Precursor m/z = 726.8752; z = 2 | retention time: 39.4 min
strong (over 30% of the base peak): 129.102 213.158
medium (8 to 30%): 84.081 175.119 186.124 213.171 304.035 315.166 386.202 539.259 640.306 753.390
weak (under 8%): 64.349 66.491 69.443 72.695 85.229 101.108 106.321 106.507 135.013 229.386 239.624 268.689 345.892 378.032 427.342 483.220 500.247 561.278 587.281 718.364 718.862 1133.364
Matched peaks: y1 +R at 175.119 | y4 +SYN at 539.259 | y5 +T at 640.306 | y6 +I at 753.390 | b2 +KG at 186.124 | b3 +E at 315.166 | b4 +A at 386.202 | b5 +N at 500.247 | b6 +S at 587.281 | y10-NH3^2 at 561.278 | b5-NH3 at 483.220 | a1 at 101.108 | precursor-NH3^2 at 718.364 | imm. K-NH3 at 84.081 | precursor-NH3^2 isotope at 718.862
Peptide: KGEANSIITSYNR
Posterior probability: 99%
Modified residues: none
Chemical formula: C61H101N19O22
Calculated mass: 1451.7369 Da
Mass error: -0.7 ppm
Matched intensity: 36%
Bond coverage: 9 of 12
Protein's organism: Cryptococcus neoformans

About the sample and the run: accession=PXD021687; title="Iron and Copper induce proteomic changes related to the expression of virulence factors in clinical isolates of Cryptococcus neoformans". Origin (species): Cryptococcus neoformans VNI. The sample: strain: clinical isolate 2807 (VNI); material: cytoplasmic protein extract of yeast cells; medium: minimal medium. Peptides were produced with trypsin as the protease. Source instrument: Q Exactive HF.